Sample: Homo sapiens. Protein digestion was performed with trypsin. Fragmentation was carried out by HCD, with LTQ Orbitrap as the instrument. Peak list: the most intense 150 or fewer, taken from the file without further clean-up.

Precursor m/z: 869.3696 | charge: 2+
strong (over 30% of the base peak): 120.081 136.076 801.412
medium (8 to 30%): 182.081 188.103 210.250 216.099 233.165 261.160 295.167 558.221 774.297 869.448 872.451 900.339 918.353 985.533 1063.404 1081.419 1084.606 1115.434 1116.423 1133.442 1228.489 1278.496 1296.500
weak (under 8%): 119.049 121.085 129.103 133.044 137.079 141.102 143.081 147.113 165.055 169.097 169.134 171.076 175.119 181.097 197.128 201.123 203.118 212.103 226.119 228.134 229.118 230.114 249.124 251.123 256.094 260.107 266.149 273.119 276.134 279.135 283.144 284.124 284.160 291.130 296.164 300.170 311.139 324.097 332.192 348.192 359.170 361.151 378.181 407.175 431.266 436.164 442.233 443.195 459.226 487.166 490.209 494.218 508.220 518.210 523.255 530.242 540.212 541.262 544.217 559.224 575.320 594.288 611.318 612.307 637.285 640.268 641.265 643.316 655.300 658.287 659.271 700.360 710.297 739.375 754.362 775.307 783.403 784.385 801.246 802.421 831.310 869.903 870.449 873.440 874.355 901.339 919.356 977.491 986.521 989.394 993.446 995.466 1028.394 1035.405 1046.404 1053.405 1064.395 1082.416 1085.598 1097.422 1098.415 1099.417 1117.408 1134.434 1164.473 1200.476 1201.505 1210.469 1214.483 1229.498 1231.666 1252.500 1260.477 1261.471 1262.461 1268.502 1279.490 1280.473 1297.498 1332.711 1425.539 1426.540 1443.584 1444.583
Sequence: NTPPTM[+15.9949]DTDGSYFLY [0.90]; NTP[+15.9949]PTMDTDGSYFLY [0.05]
Mods: oxidation on M6 | Monoisotopic mass: 1736.7240 Da | Matched intensity: 47% | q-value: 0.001 | Peptide ends: one end was not made by the enzyme
Ion assignments (best match):
- F immonium, 120.081
- F immonium isotope, 121.085
- Y immonium, 136.076
- Y immonium isotope, 137.079
- y1, 182.081
- a2, 188.103
- b2, 216.099
- int FL-CO, 233.165
- int FL, 261.160
- int YF-CO, 283.144
- y2, 295.167
- int TPP, 296.164
- int YF, 311.139
- y3, 442.233
- int PPTM[+15.9949], 443.195
- b5-NH3, 494.218
- int PPTM[+15.9949]D, 558.221
- int PPTM[+15.9949]D isotope, 559.224
- b6-CH4SO, 594.288
- b6-H2O, 640.268
- b6-NH3, 641.265
- b6, 658.287
- int PPTM[+15.9949]DT, 659.271
- b8, 874.355
- b9, 989.394
- b10-H2O, 1028.394
- b10, 1046.404
- b11-H2O, 1115.434
- b11-NH3, 1116.423
- b11, 1133.442
- b12-H2O, 1278.496
- b12-H2O isotope, 1279.490
- b12, 1296.500
- b12 isotope, 1297.498
- b13-H2O, 1425.539
- b13-NH3, 1426.540
- b13, 1443.584
- b13 isotope, 1444.583